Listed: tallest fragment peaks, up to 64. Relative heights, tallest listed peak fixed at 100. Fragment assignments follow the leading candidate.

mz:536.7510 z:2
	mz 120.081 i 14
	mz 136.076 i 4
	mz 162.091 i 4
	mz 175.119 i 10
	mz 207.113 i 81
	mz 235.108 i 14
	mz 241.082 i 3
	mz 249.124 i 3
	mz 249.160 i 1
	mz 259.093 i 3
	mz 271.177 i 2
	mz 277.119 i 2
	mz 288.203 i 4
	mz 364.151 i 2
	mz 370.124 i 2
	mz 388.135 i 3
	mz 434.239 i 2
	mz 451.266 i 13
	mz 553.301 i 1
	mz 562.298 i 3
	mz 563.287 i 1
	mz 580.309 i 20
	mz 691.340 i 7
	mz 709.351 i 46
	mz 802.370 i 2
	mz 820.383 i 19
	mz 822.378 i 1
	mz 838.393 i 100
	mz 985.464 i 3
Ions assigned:
| m/z | ion |
|---|---|
| 120.081 | immonium F |
| 136.076 | immonium Y |
| 175.119 | y1 |
| 207.113 | a2 |
| 235.108 | b2 |
| 241.082 | int(EE-H2O) |
| 249.124 | int(FE-CO) |
| 259.093 | int(EE) |
| 271.177 | y2-NH3 |
| 277.119 | int(FE) |
| 288.203 | y2 |
| 364.151 | b3 |
| 370.124 | int(EEE-H2O) |
| 388.135 | int(EEE) |
| 434.239 | y3-NH3 |
| 451.266 | y3 |
| 562.298 | y4-H2O |
| 563.287 | y4-NH3 |
| 580.309 | y4 |
| 691.340 | y5-H2O |
| 709.351 | y5 |
| 820.383 | y6-H2O |
| 838.393 | y6 |
| 985.464 | y7 |
Likeliest peptide: SFEEEYLR (high)
Modified residues: none; Molecular formula: C48H69N11O17; Theoretical neutral mass: 1071.4873 Da; Error: +0.1 ppm; Share of listed intensity explained: 97%; Cleavages seen: 7 of 7; Neutral mass: 1071.487 Da; Order not fixed by the main ion series: none

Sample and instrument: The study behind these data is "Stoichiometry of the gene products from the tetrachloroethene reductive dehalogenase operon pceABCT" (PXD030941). The enzyme used for digestion was trypsin. The mass spectrometer used for acquisition was Orbitrap Exploris 480.